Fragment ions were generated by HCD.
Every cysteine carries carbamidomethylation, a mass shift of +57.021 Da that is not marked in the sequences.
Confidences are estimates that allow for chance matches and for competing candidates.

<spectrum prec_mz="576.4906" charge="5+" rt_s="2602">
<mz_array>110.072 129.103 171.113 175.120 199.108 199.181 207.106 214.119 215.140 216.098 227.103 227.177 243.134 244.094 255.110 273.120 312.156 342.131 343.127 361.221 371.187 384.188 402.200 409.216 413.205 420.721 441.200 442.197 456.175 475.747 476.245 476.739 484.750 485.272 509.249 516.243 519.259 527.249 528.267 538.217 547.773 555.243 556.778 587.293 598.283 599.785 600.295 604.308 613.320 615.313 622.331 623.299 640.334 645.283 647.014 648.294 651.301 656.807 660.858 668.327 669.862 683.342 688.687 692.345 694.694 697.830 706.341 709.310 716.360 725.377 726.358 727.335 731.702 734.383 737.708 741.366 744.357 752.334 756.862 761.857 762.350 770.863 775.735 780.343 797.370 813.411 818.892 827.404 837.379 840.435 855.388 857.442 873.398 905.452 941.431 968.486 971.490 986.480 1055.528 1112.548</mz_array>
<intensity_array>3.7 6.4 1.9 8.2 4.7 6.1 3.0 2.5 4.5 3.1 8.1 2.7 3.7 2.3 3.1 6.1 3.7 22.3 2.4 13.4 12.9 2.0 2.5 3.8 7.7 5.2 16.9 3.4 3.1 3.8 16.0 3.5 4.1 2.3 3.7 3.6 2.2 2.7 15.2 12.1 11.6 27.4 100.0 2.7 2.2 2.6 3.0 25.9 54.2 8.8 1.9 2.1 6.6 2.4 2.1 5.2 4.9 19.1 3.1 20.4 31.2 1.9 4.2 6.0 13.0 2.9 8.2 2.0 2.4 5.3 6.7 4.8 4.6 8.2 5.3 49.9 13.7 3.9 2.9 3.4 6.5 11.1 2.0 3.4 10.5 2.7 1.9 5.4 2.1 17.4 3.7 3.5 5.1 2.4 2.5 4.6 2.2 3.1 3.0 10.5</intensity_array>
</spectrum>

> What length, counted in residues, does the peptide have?
Residues: 26.

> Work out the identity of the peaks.
- 110.072: H immonium
- 171.113: int(LG)
- 175.120: y1
- 199.108: a2
- 199.181: int(LL-CO)
- 214.119: int(VN)
- 215.140: int(LE-CO)
- 216.098: int(SQ)
- 227.103: b2
- 227.177: int(LL)
- 243.134: int(LE)
- 244.094: int(EN)
- 255.110: int(GSQ-H2O)
- 273.120: int(GSQ)
- 342.131: b3
- 361.221: y3
- 371.187: y6++
- 402.200: int(EGSK)
- 409.216: y11+++
- 413.205: a4
- 420.721: y7++
- 441.200: b4
- 475.747: y8-H2O++
- 476.245: y4
- 484.750: y8++
- 519.259: y9-H2O++
- 527.249: a5
- 528.267: y9++
- 538.217: b5-NH3
- 547.773: y10-H2O++
- 555.243: b5
- 556.778: y10++
- 599.785: b11++
- 604.308: y5
- 613.320: y11++
- 640.334: a6
- 648.294: b12-NH3++
- 651.301: b6-NH3
- 656.807: b12++
- 660.858: y12-H2O++
- 668.327: b6
- 669.862: y12++
- 694.694: y19+++
- 697.830: b13-NH3++
- 706.341: b13++
- 725.377: y13-H2O++
- 734.383: y13++
- 737.708: y20+++
- 741.366: y6
- 761.857: b14-H2O++
- 762.350: b14-NH3++
- 770.863: b14++
- 780.343: b7-NH3
- 797.370: b7
- 813.411: y22+++
- 818.892: b15-NH3++
- 827.404: b15++
- 840.435: y7
- 941.431: b9
- 968.486: y8
- 1055.528: y9
- 1112.548: y10

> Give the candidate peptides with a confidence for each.
PEDVNLEGSKENVELLGSQVHQDSVR, probability 99%